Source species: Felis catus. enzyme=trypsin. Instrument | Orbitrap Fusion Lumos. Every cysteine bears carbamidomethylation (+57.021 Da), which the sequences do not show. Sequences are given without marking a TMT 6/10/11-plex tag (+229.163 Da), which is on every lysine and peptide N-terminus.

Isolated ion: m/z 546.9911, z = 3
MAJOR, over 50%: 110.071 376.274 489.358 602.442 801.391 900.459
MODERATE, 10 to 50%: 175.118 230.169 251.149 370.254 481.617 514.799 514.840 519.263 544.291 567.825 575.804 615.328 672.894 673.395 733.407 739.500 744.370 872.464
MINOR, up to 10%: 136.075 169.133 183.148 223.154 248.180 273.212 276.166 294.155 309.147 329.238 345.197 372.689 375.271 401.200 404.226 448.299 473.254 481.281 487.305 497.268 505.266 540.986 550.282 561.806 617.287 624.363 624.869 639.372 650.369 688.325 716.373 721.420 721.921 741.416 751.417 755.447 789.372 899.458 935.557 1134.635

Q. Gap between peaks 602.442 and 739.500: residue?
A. The spacing comes out at 137.058. That corresponds to histidine (H), residue mass 137.059.

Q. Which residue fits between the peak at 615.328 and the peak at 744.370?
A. Subtraction gives 129.042, which matches the residue mass of glutamate (E) (129.043).

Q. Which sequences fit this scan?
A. DQAAEGVHLIK - 0.99

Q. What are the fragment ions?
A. b7+ 900.459 | y2+ 489.358 | b6+ 801.391 | y3+ 602.442 | imm(H) 110.071 | y1+ 376.274 | b8++ 519.263 | y4++ 370.254 | intact tag 230.169 | a7+ 872.464 | b5+ 744.370 | y4+ 739.500 | b4+ 615.328 | b9++ 575.804 | b3+ 544.291 | internal-HL 251.149 | internal-HL-CO 223.154 | b2+ 473.254 | precursor-H2O+++ 540.986 | y6++ 448.299 | b1+ 345.197 | a5+ 716.373 | y10-NH3++ 639.372 | internal-GVH 294.155

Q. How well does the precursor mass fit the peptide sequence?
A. The theoretical value, m/z 546.9908, yields a relative error of +0.5 ppm.

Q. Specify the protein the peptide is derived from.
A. Mitochondrial ribosomal protein S22 (MRPS22, A0ABI7XTS0), residues 402 to 412.